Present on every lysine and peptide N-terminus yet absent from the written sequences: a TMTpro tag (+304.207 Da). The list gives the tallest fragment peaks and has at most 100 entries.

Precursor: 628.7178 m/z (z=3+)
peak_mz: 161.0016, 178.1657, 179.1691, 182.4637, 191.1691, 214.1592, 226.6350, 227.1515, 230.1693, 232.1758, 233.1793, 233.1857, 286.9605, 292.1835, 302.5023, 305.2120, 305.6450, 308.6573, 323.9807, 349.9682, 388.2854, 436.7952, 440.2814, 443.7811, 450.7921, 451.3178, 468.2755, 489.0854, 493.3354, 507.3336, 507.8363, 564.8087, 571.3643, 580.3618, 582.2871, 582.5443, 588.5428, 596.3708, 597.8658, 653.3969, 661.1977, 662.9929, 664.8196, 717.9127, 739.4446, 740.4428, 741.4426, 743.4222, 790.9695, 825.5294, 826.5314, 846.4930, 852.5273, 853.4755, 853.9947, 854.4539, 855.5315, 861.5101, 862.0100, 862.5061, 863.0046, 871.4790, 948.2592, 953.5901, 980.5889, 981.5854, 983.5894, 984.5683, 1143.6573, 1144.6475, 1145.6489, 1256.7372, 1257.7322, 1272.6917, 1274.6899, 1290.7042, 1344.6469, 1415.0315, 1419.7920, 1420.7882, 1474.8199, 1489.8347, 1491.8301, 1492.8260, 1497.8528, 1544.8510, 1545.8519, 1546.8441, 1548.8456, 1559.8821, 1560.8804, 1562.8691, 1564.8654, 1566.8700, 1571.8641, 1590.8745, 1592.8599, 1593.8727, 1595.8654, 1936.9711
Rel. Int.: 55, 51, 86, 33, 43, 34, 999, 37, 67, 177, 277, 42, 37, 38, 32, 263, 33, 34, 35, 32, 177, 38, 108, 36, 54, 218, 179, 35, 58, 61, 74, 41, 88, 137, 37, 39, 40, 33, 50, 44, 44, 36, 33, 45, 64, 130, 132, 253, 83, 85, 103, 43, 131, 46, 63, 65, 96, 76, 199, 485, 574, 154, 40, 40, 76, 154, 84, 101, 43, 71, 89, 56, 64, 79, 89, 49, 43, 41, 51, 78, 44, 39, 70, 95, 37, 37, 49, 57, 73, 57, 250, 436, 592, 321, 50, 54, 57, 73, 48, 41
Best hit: YKIQYEK (90%)
Formula: C70[13C]21H145N13[15N]6O22
Intensity explained: 17%
Bond coverage: 6 of 6
Source protein: Nebulin (Neb, A0A571BF58)
Position in protein: 5955-5961
Fragment ions: 305.2120 tag ion, 440.2814 a1, 450.7921 b2++, 451.3178 y1, 468.2755 b1, 507.3336 b3++, 507.8363 b3++ iso1, 571.3643 b4++, 580.3618 y2, 743.4222 y3, 853.4755 y4-H2O, 854.4539 y4-NH3, 871.4790 y4, 984.5683 y5

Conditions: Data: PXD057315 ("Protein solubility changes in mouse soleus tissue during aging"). Sample source (organism): Mus musculus. The sample: run type: fraction series; material: soleus muscle; fraction: 30. Proteolytic enzyme: trypsin. The peptide ions were fragmented by HCD; the mass spectrometer was Orbitrap Exploris 480.